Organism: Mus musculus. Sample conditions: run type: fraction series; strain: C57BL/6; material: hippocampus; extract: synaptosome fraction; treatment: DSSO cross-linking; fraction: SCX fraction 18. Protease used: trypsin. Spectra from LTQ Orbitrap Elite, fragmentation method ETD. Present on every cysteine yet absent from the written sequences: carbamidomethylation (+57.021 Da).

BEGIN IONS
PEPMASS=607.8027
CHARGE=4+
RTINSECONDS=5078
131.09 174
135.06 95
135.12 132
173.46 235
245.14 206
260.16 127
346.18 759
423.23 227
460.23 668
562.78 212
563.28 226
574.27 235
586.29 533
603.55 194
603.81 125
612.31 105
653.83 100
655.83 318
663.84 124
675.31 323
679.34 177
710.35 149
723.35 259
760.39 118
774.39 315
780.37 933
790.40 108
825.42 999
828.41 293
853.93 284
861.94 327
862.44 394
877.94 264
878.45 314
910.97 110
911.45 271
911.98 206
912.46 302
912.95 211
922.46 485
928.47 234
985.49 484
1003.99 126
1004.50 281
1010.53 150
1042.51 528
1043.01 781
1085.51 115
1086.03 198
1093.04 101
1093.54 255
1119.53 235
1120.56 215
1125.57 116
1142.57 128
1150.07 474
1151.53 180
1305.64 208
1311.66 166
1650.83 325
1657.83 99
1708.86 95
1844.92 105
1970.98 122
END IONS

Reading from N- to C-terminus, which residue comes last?
K, lysine.

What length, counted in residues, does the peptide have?
21 amino acid residues.

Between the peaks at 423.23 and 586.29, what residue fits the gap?
Gap: 163.06 | Match: tyrosine (Y) | Residue mass: 163.06

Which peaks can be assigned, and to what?
z1 (131.09), z2 (245.14), c2 (260.16), z3 (346.18), c3 (423.23), z4 (460.23), z10++ (562.78), z10++ iso1 (563.28), z5 (574.27), c4 (586.29), z11++ (612.31), z12++ (655.83), z6 (675.31), c12++ (710.35), c5 (723.35), z7 (774.39), c6 (780.37), y7 (790.40), z15++ (825.42), c14++ (828.41), z16++ (853.93), c15++ (877.94), c15++ iso1 (878.45), z8 (911.45), z8+H (912.46), z17++ (922.46), c16++ (928.47), c17++ (985.49), z18++ (1003.99), z18++ iso1 (1004.50), z9 (1010.53), c18++ (1042.51), c18++ iso1 (1043.01), z19++ (1085.51), c19++ (1093.04), c19++ iso1 (1093.54), c9 (1119.53), z10+H (1125.57), c20++ (1150.07), c11 (1305.64), z12+H (1311.66), z17+H (1844.92)

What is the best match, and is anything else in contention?
EIYYHGEPISVNVHVTNNTNK
Posterior probability: 99%
Other contenders: -

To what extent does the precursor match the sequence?
That is an error of -0.1 ppm, since the calculated m/z is 607.8027.

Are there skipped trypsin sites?
Count: 0.

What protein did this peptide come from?
Beta-arrestin-1 (Arrb1, Q8BWG8), residues 206 to 226.

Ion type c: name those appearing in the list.
c2, c3, c4, c5, c6, c9, c11, c12, c14, c15, c16, c17, c18, c19 and c20.